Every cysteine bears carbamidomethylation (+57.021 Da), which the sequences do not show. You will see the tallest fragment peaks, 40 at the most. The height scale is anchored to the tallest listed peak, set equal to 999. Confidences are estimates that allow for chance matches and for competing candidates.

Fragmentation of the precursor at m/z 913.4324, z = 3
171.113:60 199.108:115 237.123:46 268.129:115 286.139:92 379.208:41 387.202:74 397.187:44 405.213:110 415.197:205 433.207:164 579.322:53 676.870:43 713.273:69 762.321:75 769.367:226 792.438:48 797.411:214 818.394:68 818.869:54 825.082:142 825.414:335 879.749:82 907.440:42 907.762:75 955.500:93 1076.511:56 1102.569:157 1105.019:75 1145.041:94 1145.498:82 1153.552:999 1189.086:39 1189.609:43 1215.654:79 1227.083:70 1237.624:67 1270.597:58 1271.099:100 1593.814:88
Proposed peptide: TPSFPGGNEEEPGSHLFYNVTVFGR (0.99)
Modifications: none; Precursor error: -0.7 ppm; Bonds covered: 14 of 24; Precursor neutral mass: 2737.275 Da; Order taken from the database: G7-E11, P12-S14, N19-V20, T21-V22, F23-R25
Assignments:
mz,ion
171.113,a2
199.108,b2
268.129,b3-H2O
286.139,b3
379.208,y3
405.213,a4
415.197,b4-H2O
433.207,b4
579.322,y5
676.870,y11^2
762.321,b15^2
792.438,y7
797.411,y14^2
818.394,y22^3
818.869,b16^2
879.749,y24^3
907.440,p-H2O^3
907.762,p-NH3^3
955.500,y8
1076.511,y19^2
1102.569,y9
1105.019,y20^2
1145.041,y21-NH3^2
1153.552,y21^2
1215.654,y10
1227.083,y22^2
1270.597,y23^2
1271.099,y23^2 M+1
1593.814,y14

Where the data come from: The sample: run type: standard. Fragmentation = HCD. Material: synthetic peptides.